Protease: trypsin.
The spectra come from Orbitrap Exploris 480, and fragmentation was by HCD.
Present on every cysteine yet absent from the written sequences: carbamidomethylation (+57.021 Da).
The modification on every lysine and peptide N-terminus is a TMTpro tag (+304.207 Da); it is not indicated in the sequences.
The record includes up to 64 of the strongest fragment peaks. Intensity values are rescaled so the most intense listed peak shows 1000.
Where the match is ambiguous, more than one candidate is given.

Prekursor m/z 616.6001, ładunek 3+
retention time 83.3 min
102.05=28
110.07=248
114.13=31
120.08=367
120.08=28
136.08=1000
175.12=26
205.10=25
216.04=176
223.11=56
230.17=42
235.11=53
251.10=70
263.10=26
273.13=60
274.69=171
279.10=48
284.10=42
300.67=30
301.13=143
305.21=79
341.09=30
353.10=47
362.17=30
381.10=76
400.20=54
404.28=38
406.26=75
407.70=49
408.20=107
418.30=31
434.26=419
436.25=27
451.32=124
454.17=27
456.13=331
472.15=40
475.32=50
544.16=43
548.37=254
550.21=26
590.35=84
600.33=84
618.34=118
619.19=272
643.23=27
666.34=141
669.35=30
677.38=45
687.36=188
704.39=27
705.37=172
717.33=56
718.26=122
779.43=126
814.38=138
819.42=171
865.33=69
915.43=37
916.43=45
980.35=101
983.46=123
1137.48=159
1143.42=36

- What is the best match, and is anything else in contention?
  EPSSYDFVYHY(ph)G (prob. 98%)

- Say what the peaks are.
  immonium E (102.05), immonium H (110.07), immonium F (120.08), immonium Y (136.08), immonium Y(ph) (216.04), SY-CO internal (223.11), DF-CO internal (235.11), SY internal (251.10), DF internal (263.10), YH-CO internal (273.13), YD internal (279.10), YH internal (301.13), cleaved tag (305.21), HY(ph)-CO internal (353.10), DFV internal (362.17), HY(ph) internal (381.10), VYH internal (400.20), a1 (406.26), b1 (434.26), y3 (456.13), YHY(ph) internal (544.16), PSSYD internal (550.21), a3 (590.35), b3-H2O (600.33), b3 (618.34), y4 (619.19), VYHY(ph) internal (643.23), a4 (677.38), b4-H2O (687.36), b4 (705.37), y5 (718.26), y6 (865.33), y7 (980.35), b6 (983.46), y8 (1143.42)